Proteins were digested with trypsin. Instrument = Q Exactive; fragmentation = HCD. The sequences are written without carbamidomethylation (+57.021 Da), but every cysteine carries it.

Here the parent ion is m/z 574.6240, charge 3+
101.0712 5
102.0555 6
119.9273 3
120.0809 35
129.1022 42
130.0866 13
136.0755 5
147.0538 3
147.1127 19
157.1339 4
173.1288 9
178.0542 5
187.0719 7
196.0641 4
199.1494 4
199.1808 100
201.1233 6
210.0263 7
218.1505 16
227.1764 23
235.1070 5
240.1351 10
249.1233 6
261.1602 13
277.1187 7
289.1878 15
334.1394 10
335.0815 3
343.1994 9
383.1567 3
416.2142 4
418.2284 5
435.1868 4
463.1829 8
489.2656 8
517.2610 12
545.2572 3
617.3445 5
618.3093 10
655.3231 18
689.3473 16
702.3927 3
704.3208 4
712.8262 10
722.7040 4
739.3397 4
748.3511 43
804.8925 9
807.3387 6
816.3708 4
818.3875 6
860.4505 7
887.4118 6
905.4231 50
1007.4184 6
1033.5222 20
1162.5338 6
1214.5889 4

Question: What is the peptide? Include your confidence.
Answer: LIADFEKSEAEAEAAK (confidence 0.99)

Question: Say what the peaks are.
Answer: 147.1127 y1, 218.1505 y2, 289.1878 y3, 418.2284 y4, 489.2656 y5, 618.3093 y6, 818.3875 y8, 905.4231 y9, 655.3231 y12++, 712.8262 y13++, 748.3511 y14++, 804.8925 y15++, 227.1764 b2, 689.3473 b6, 1033.5222 b9, 517.2610 b9++, 129.1022 y1-H2O, 130.0866 y1-NH3, 201.1233 y2-NH3, 887.4118 y9-H2O, 704.3208 y13-NH3++, 739.3397 y14-H2O++, 199.1808 a2, 187.0719 internal AD, 249.1233 internal FE-CO, 277.1187 internal FE, 334.1394 internal ADF, 416.2142 internal KSEA, 463.1829 internal ADFE, 102.0555 imm(E), 120.0809 imm(F)

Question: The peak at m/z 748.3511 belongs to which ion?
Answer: m/z 748.3511 represents y14++, namely the last 14 residues (ADFEKSEAEAEAAK), charge 2+.

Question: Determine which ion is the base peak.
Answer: The ion at m/z 199.1808 is a2, corresponding to the first 2 residues (LI), charge 1+, minus CO.

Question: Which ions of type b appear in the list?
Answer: b2, b6 and b9.